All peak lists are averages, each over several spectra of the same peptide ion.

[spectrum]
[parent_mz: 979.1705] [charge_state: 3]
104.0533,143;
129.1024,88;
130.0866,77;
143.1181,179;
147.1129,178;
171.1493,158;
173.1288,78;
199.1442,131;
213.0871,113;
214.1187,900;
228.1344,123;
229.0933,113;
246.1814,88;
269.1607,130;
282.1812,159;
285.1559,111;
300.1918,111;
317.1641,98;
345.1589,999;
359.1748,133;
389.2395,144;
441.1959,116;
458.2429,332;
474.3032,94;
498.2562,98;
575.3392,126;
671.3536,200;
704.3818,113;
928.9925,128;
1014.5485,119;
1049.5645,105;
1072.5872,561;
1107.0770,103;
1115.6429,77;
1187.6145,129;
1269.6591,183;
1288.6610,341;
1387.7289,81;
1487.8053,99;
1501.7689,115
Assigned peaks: 104.0533 [immonium M] | 129.1024 [y1-H2O+] | 130.0866 [y1-NH3+] | 147.1129 [y1+] | 173.1288 [a2+] | 282.1812 [SVL-H2O internal] | 300.1918 [SVL internal] | 359.1748 [MLN internal] | 389.2395 [y3+] | 458.2429 [MLNV internal] | 498.2562 [PASIE internal] | 575.3392 [y5+] | 704.3818 [y6+] | 1072.5872 [y10+] | 1187.6145 [y11+] | 1288.6610 [y12+] | 1387.7289 [y13+] | 1501.7689 [y14+]
Likeliest peptide: ISDYLGAN(+0.98)GKGLMLNVTDPASIESVLEK (very likely, 85%); or anything else (long shot, 15%)
Calculated mass: 2934.4896 Da | Intensity explained: 41% | Backbone bonds with an ion: 9 of 27 | Species: Escherichia coli

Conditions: Sample organism: Escherichia coli. How were the ions fragmented? By HCD.